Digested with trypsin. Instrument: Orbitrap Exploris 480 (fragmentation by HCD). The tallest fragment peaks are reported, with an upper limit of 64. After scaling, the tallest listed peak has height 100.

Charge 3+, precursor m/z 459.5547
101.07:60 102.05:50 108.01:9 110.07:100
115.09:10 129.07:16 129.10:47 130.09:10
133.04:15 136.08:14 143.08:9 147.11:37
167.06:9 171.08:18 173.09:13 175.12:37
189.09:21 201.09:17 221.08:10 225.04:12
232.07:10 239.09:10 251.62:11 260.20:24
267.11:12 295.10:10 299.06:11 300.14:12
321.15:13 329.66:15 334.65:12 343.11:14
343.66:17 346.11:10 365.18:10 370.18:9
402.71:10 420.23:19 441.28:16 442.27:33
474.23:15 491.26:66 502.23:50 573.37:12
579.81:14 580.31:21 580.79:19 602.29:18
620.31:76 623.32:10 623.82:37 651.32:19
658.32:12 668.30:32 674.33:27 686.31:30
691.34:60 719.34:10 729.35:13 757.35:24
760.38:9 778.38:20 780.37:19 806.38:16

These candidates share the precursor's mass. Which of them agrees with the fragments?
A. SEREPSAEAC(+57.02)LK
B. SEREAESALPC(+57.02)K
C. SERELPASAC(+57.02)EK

A, namely SEREPSAEAC(+57.02)LK.

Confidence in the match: very strong, 99%
Fragment assignments: {"y5": 620.31, "y4": 491.26, "y6": 691.34, "E immonium": 102.05, "b4": 502.23, "y1-H2O": 129.10, "y1": 147.11, "b6-H2O": 668.30, "b6": 686.31, "y2": 260.20, "b7": 757.35, "a2": 189.09, "y7": 778.38, "y10^2": 580.79, "y3": 420.23, "y5-H2O": 602.29, "b6^2": 343.66, "internal-AE": 201.09, "C(cam) immonium": 133.04, "a4": 474.23, "a7": 729.35, "internal-AE-CO": 173.09, "b6-H2O^2": 334.65, "b5^2": 300.14, "b4^2": 251.62, "y1-NH3": 130.09, "internal-AC(+57.02)": 232.07, "b7-H2O^2": 370.18}